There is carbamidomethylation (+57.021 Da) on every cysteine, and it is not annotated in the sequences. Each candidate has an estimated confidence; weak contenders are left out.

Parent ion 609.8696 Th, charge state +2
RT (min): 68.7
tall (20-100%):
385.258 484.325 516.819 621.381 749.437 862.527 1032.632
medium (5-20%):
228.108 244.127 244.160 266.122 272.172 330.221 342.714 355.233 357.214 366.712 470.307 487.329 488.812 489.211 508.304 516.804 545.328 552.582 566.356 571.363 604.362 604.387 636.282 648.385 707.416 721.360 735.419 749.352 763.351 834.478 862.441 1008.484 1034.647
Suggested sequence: SVGLLQHVLPR
Posterior probability: 0.99
Other candidates: -
Modifications: none
Formula: C55H95N17O14
Calculated mass: 1217.7244 Da
Mass error: +0.2 ppm
Share of listed intensity explained: 71%
Residues whose order the peaks leave open: P10-R11
Peak annotations:
b3	244.127
y2	272.172
LLQ internal	355.233
b4	357.214
y6-NH3++	366.712
y3	385.258
y4	484.325
y9-NH3++	508.304
y9++	516.819
y10++	566.356
y5-NH3	604.362
y5	621.381
b7	735.419
y6	749.437
b8	834.478
y7	862.527
y9	1032.632

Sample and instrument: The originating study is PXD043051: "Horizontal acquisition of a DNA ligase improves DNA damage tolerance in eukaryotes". Organism(s): Adineta vaga. Sample conditions: material: whole animal soluble protein extract. Protease: trypsin. Measured on timsTOF Pro.